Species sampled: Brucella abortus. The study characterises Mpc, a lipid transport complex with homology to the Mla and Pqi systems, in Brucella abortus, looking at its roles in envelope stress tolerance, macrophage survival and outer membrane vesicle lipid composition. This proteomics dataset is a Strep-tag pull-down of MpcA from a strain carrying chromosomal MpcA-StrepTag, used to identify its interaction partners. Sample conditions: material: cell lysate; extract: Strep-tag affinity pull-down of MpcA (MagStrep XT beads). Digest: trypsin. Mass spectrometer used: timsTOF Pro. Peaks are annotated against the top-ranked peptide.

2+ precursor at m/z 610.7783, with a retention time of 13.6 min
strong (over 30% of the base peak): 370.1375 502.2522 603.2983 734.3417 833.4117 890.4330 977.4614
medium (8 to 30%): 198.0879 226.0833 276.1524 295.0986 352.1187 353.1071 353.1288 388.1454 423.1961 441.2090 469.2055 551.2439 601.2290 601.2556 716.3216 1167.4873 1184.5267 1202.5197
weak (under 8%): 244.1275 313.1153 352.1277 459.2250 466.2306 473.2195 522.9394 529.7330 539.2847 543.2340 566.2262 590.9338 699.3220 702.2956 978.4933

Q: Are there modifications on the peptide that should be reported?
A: No, none.

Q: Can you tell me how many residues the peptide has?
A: Residues: 11.

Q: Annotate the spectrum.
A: y(2) (276.1524), y(4) (502.2522), y(5) (603.2983), y(6) (734.3417), y(7) (833.4117), y(8) (890.4330), y(9) (977.4614), b(4) (388.1454), y(6)-H2O (716.3216), b(2)-H2O (226.0833), b(3)-H2O (313.1153), b(4)-H2O (370.1375), b(5)-H2O (469.2055), b(6)-NH3 (601.2290), int SGV (244.1275)

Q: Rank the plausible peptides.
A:
  ENSGVMTPEEK (0.99)

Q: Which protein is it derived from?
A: Antifreeze protein, type I (BruAb1_1441, Q57C63), residues 78 to 88.

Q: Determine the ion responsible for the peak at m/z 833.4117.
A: The identity of the m/z 833.4117 peak is y(7): the last 7 residues (VMTPEEK), charge 1+.

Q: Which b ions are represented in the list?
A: b4.